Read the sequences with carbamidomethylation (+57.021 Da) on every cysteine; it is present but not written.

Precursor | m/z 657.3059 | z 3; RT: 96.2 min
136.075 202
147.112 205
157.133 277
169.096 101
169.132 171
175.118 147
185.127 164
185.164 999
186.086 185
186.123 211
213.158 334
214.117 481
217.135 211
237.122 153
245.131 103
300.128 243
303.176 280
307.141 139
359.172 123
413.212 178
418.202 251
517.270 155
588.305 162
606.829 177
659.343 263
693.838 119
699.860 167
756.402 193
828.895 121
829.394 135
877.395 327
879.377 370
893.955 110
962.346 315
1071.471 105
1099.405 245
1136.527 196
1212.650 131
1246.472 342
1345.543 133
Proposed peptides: {"LVANNLVFHSTCFCCK": "highly likely"}
Calculated monoisotopic mass: 1968.9008 Da | Mass error: -2.5 ppm | Backbone bonds with an ion: 7 of 15 | Protein: LIM domain containing 2 (limd2, A0A671YDK1)
Peak annotations: 147.112 -> y1; 185.164 -> a2; 213.158 -> b2; 300.128 -> int. ANN; 307.141 -> y2; 413.212 -> int. ANNL; 879.377 -> y14^2+; 962.346 -> y7; 1099.405 -> y8; 1246.472 -> y9; 1345.543 -> y10

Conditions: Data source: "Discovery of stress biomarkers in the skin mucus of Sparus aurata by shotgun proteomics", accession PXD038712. Sample from Sparus aurata. Conditions of this sample: material: skin mucus; treatment: hypoxia. Proteins were digested with trypsin. Tandem mass spectra were obtained on Q Exactive.